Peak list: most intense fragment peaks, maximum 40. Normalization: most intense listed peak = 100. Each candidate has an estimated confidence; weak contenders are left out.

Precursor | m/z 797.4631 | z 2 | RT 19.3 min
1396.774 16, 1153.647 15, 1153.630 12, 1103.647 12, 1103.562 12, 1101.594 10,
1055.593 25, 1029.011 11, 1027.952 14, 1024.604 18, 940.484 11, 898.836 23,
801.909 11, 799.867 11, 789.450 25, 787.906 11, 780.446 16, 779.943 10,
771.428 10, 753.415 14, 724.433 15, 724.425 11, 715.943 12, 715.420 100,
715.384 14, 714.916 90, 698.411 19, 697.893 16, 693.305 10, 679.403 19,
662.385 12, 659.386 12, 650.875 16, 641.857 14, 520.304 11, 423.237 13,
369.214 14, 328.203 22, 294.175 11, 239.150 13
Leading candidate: AKQIEEARKVFKF - confident
Calculated mass: 1592.9039 Da
Precursor mass error: +4.9 ppm
Bonds covered: 7 of 12
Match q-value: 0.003
From protein: Glutathione S-transferase A2 (Gsta2, P10648)
Residues the ladder does not order: A1-K2, E6-V10
Assigned peaks:
1024.604  y_8
1153.630  y_9
697.893  y_11^2+
328.203  b_3
1153.647  b_10
650.875  b_11^2+
714.916  b_12^2+
423.237  y_3-H2O
753.415  y_12-NH3^2+
641.857  b_11-H2O^2+
715.420  b_12^2+ 13C

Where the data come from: Material from Mus musculus was analysed. Sample conditions: material: liver; extract: endogenous peptide extract. No protease was used to prepare these peptides. Acquired on timsTOF HT.